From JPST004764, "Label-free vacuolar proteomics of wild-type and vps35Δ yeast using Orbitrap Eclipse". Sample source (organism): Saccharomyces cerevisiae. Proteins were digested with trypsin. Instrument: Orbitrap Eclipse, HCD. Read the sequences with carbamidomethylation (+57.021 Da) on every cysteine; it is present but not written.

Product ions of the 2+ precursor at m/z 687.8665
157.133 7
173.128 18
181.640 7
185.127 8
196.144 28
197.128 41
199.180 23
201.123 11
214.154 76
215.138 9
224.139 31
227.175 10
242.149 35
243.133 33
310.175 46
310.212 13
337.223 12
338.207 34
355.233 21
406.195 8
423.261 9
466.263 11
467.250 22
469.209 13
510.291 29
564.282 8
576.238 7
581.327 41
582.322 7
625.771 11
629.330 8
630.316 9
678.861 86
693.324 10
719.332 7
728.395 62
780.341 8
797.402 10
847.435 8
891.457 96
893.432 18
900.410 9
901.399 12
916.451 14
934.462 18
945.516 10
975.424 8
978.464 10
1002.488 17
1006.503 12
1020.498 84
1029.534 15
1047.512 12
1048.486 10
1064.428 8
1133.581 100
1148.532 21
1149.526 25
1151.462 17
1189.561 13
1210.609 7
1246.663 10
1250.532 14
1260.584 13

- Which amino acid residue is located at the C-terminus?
  Lysine, symbol K.

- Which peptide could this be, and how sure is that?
  QLLEYFASIYK (99%)

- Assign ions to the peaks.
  {"y9": 1133.581, "y7": 891.457, "parent-H2O++": 678.861, "y8": 1020.498, "a2": 214.154, "y6": 728.395, "y2": 310.175, "y5": 581.327, "b2": 242.149, "b3-NH3": 338.207, "int LE": 243.133, "b2-H2O": 224.139, "y4": 510.291, "int LL-CO": 199.180, "b4-NH3": 467.250, "b3": 355.233, "int SI-CO": 173.128, "b8-H2O": 934.462, "y8-H2O": 1002.488, "int YFAS": 469.209, "b3-H2O": 337.223, "int SI": 201.123, "b4-H2O": 466.263, "int LL": 227.175, "y10": 1246.663, "int LE-CO": 215.138, "b5-NH3": 630.316, "y3": 423.261, "b7-H2O": 847.435, "b5-H2O": 629.330, "int LEY": 406.195, "b10-H2O": 1210.609}

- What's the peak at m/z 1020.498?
  Peak at m/z 1020.498, assigned y8: the last 8 residues (EYFASIYK), charge 1+.

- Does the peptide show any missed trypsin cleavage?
  No missed sites.